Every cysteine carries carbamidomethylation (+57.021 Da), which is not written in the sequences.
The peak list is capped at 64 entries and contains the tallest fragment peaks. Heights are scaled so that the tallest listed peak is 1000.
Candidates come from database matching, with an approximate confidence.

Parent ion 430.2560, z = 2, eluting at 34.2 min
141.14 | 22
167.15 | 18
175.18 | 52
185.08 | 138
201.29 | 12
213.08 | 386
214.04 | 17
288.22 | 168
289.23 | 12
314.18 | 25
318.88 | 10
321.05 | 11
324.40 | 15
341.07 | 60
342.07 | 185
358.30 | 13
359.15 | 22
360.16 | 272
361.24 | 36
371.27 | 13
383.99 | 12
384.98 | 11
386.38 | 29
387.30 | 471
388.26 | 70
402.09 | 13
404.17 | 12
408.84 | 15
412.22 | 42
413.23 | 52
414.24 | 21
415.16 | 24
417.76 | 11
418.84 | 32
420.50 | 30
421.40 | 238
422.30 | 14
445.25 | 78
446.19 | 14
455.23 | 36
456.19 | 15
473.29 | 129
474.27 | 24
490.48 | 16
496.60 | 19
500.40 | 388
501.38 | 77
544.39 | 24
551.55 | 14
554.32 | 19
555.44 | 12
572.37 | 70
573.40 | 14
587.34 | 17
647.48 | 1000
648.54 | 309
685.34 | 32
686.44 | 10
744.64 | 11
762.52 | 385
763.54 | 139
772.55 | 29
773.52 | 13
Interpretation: PDFLVLR 99%
Modified residues: none
Elemental formula: C41H66N10O10
Monoisotopic mass: 858.4963 Da
Mass error: +1.3 ppm
Bonds covered: 6 of 6
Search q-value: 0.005
Taxon: Mycobacterium tuberculosis
Precursor neutral mass: 858.497 Da
Residues the ladder does not order: none
Fragment assignments: 175.18 [y1]; 185.08 [a2]; 213.08 [b2]; 288.22 [y2]; 342.07 [b3-H2O]; 360.16 [b3]; 361.24 [b3 13C]; 387.30 [y3]; 388.26 [y3 13C]; 421.40 [precursor-H2O++]; 445.25 [a4]; 455.23 [b4-H2O]; 456.19 [b4-H2O 13C]; 473.29 [b4]; 474.27 [b4 13C]; 500.40 [y4]; 501.38 [y4 13C]; 544.39 [a5]; 572.37 [b5]; 573.40 [b5 13C]; 647.48 [y5]; 648.54 [y5 13C]; 685.34 [b6]; 686.44 [b6 13C]; 762.52 [y6]; 763.54 [y6 13C]

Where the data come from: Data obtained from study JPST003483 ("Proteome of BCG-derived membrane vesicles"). Taxon: Mycobacterium tuberculosis variant bovis BCG. Protease used: trypsin. Spectrometer: LTQ Orbitrap Velos Pro. Fragment masses are of low resolution, good to about 0.5 m/z.